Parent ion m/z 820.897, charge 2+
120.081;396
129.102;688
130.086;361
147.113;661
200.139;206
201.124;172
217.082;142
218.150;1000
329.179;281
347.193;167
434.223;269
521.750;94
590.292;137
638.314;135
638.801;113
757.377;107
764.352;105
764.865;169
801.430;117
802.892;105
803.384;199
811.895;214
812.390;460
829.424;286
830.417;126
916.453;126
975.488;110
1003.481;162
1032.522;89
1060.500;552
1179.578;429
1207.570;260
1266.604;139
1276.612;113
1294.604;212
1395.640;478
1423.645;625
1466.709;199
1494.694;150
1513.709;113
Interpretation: LSGGRTQESSGFSEAK 0.99
Modified residues: none
Explained intensity: 81%
Observed mass: 1639.779 Da
Ion assignments: 120.081 is immonium F, 129.102 is y1-H2O, 130.086 is y1-NH3, 147.113 is y1, 200.139 is y2-H2O, 201.124 is b2, 217.082 is internal ES, 218.150 is y2, 329.179 is y3-H2O, 347.193 is y3, 434.223 is y4, 521.750 is b11-H2O(2+), 638.314 is y6, 638.801 is b13-H2O(2+), 764.352 is y15(2+), 811.895 is parent-H2O(2+), 812.390 is y8, 829.424 is b8, 916.453 is b9, 975.488 is a10, 1003.481 is b10, 1060.500 is b11, 1179.578 is a12, 1207.570 is b12, 1266.604 is a13, 1294.604 is b13, 1423.645 is b14, 1494.694 is b15

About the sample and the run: Sample conditions: run type: standard. The method of fragmentation was HCD. These are synthetic peptides, not a digest.